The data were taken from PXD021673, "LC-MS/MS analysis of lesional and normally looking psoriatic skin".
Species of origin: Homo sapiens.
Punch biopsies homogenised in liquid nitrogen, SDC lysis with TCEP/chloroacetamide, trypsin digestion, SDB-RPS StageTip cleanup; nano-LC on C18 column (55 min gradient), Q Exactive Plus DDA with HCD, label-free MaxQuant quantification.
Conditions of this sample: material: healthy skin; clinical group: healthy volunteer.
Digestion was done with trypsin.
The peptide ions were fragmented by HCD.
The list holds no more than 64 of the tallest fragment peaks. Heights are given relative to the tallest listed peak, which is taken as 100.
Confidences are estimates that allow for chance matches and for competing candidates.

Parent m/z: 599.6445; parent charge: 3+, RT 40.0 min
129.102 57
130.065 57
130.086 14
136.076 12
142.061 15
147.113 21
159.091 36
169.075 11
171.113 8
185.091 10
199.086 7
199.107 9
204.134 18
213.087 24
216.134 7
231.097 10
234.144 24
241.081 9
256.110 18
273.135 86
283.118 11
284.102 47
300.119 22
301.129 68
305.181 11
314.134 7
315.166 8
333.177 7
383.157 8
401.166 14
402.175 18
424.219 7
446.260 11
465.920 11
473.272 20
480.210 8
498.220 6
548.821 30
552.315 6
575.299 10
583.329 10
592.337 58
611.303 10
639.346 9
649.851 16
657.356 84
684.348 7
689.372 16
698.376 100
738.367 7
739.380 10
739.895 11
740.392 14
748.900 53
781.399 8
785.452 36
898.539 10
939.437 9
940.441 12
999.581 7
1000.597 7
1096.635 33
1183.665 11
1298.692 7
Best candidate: NWTPDSPTIKPSPAASK
Confidence: 0.99
Modified residues: none
Calculated monoisotopic mass: 1795.9105 Da
Precursor mass error: +0.7 ppm
Backbone bonds with an ion: 13 of 16
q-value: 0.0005
Protein match: Thioredoxin-dependent peroxide reductase, mitochondrial (PRDX3, P30048)
Taxon: Homo sapiens
Cleavage: one end was not made by the enzyme
Stretches of unproven order: N1-W2, P11-S12, P13-A14
Marked peaks: y1-H2O 129.102, y1-NH3 130.086, y1 147.113, imm. W 159.091, int(TP-CO) 171.113, int(SP) 185.091, int(TP) 199.107, int(PD) 213.087, y2-H2O 216.134, y2 234.144, a2 273.135, b2-H2O 283.118, b2-NH3 284.102, int(PDS) 300.119, b2 301.129, y3 305.181, int(TPD) 314.134, int(TPDS) 401.166, b3 402.175, int(PSPAA) 424.219, y14(3+) 465.920, y5 473.272, int(PDSPT) 498.220, y11(2+) 548.821, y12-H2O(2+) 583.329, y12(2+) 592.337, int(PDSPTI) 611.303, y7-H2O 639.346, y13(2+) 649.851, y7 657.356, y14-H2O(2+) 689.372, y14(2+) 698.376, b14-NH3(2+) 738.367, y15-H2O(2+) 739.895, y15-NH3(2+) 740.392, y15(2+) 748.900, y8 785.452, y9 898.539, y10 999.581, y11 1096.635, y12 1183.665, y13 1298.692